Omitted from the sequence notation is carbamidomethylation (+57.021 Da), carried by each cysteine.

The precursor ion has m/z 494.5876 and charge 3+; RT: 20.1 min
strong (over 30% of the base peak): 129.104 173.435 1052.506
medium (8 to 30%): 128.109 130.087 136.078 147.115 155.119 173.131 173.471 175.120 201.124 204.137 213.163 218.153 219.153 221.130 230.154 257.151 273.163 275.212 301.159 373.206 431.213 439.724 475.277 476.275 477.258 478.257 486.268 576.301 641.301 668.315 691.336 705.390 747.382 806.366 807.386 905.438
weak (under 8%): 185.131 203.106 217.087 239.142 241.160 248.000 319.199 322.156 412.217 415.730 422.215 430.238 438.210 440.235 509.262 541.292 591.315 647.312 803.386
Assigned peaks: 129.104 is y1-H2O, 1052.506 is y9, 147.115 is y1, 806.366 is y7, 173.131 is a2, 130.087 is y1-NH3, 905.438 is y8, 691.336 is y6, 576.301 is y5, 218.153 is y2, 201.124 is b2, 430.238 is y4-NH3, 509.262 is b9-H2O(2+), 319.199 is y3
Ranking:
* VTTKFVDDEQTAK (almost certain)
Modified residues: none
Calculated mass: 1480.7409 Da
Cleavages seen: 9 of 12
Source protein: Bacterial extracellular solute-binding protein, family 7 (HMPREF0397_0438, D5RB53)
Position in protein: 43-55
Protein's organism: Fusobacterium nucleatum

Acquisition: The sample is from Fusobacterium nucleatum subsp. nucleatum ATCC 23726. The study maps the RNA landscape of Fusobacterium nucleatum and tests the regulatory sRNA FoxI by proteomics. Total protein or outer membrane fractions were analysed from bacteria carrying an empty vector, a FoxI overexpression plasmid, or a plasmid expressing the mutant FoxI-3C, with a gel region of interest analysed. Conditions of this sample: strain: ATCC 23726. The peptides come from proteins digested with trypsin. These are HCD spectra acquired on Orbitrap Fusion.